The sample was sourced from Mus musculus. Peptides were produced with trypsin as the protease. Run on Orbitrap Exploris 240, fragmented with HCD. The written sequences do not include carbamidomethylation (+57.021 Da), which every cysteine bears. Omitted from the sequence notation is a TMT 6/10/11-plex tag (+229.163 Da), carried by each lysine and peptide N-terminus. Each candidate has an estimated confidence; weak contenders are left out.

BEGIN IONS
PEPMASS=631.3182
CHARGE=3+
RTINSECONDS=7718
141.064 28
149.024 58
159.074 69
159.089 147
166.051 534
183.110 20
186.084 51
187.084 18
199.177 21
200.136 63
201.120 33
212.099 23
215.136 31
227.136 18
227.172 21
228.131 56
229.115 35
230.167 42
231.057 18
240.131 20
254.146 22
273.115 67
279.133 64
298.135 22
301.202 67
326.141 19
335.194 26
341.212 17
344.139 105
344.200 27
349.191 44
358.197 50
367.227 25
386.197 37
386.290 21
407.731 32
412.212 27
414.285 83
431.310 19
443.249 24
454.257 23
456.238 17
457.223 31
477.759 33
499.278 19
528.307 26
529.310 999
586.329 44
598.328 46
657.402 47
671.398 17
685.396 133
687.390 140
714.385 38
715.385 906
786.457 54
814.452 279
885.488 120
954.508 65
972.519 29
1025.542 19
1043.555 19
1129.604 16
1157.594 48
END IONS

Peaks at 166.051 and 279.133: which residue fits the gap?
The step is 113.082; leucine or isoleucine (L/I) has residue mass 113.084 and matches it.

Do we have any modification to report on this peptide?
Yes, it has oxidation on M15.

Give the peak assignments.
[(166.051, "y1"), (279.133, "y2"), (301.202, "b1"), (414.285, "b2"), (529.310, "b3"), (715.385, "b4"), (814.452, "b5"), (885.488, "b6"), (972.519, "b7"), (1043.555, "b8"), (1157.594, "b9"), (215.136, "y2-CH4SO"), (954.508, "b7-H2O"), (1025.542, "b8-H2O"), (386.290, "a2"), (687.390, "a4"), (786.457, "a5"), (1129.604, "a9"), (141.064, "AS-H2O internal"), (159.074, "AS internal"), (186.084, "AN internal"), (199.177, "LL-CO internal"), (200.136, "NL-CO internal"), (201.120, "LD-CO internal"), (227.172, "LL internal"), (228.131, "NL internal"), (229.115, "LD internal"), (231.057, "DD internal"), (273.115, "SAN internal"), (341.212, "NLL internal"), (344.139, "LDD internal"), (386.197, "SANL internal"), (456.238, "NLLD internal"), (457.223, "LLDD internal"), (159.089, "imm(W)"), (230.167, "cleaved tag")]

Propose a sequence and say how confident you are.
ALDWVASANLLDDIM(+15.99) (99%)